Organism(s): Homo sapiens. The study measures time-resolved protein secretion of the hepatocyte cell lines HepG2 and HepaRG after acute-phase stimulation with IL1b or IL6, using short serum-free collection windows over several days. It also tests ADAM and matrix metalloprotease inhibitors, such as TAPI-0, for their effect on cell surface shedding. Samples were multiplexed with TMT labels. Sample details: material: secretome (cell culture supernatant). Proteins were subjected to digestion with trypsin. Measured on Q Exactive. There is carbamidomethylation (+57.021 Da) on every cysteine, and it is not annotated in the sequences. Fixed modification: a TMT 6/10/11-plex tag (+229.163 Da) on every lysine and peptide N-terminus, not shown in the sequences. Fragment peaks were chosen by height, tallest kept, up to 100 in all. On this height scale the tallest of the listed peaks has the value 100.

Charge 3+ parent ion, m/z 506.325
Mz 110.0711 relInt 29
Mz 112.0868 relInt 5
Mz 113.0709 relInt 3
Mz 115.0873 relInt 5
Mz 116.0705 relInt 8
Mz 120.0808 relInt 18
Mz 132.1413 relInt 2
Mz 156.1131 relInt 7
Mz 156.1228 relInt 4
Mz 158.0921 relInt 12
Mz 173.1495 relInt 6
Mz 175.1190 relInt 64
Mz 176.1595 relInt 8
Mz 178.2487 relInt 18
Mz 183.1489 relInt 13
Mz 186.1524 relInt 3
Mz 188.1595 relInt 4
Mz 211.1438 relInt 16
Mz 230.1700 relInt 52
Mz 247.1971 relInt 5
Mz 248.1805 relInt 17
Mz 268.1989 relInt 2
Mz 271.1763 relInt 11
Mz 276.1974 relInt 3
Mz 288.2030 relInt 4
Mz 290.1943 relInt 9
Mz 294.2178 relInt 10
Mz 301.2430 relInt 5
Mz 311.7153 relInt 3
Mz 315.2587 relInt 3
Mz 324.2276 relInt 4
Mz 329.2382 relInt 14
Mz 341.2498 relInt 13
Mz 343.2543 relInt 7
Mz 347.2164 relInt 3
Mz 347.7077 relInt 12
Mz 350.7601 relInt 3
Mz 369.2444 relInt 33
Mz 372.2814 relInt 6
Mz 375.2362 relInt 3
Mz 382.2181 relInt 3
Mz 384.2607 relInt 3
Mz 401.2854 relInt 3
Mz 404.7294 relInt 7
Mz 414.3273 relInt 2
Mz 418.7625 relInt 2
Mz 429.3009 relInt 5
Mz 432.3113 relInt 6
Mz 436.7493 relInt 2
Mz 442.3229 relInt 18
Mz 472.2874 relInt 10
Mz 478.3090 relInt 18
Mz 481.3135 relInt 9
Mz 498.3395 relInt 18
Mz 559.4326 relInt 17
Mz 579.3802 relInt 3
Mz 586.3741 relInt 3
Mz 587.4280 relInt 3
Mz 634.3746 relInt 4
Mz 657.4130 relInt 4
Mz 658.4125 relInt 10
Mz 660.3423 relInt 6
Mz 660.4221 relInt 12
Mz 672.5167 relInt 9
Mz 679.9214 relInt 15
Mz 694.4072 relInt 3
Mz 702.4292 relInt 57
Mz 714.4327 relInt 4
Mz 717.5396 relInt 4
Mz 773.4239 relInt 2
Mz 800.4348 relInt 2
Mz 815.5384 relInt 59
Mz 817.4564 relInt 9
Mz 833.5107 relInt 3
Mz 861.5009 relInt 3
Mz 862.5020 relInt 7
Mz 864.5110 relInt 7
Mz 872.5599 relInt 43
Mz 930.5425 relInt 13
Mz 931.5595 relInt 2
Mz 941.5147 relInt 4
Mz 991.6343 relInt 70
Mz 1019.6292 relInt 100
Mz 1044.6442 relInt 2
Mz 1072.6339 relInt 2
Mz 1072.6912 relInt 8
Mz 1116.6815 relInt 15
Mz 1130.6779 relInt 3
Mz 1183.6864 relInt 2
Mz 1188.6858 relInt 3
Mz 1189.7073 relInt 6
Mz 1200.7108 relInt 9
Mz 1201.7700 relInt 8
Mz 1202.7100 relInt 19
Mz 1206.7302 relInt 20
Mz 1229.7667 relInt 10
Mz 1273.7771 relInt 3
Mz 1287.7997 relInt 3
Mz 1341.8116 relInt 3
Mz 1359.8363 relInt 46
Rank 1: KLDGFPLLR (prob. 99%)
Modifications: only the fixed ones | Elemental formula: C66[13C]8H123N15[15N]2O16 | Calculated mass: 1515.9543 Da | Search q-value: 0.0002 | Observed mass: 1515.953 Da | Residues whose order the peaks leave open: none
Identified fragments: {"immonium R-NH3": 112.0868, "immonium F": 120.0808, "y1-NH3": 158.0921, "y1": 175.1190, "int(PL-CO)": 183.1489, "int(PL)": 211.1438, "cleaved tag": 230.1700, "y2-NH3": 271.1763, "y2": 288.2030, "b1^2": 294.2178, "int(PLL)": 324.2276, "b2^2": 350.7601, "y3-NH3": 384.2607, "y3": 401.2854, "y4-NH3": 481.3135, "y4": 498.3395, "a1": 559.4326, "b1": 587.4280, "a2": 672.5167, "y6": 702.4292, "y7-NH3": 800.4348, "b3": 815.5384, "y7": 817.4564, "b4": 872.5599, "y8": 930.5425, "a5": 991.6343, "b5": 1019.6292, "b6": 1116.6815, "a7": 1201.7700, "b7": 1229.7667}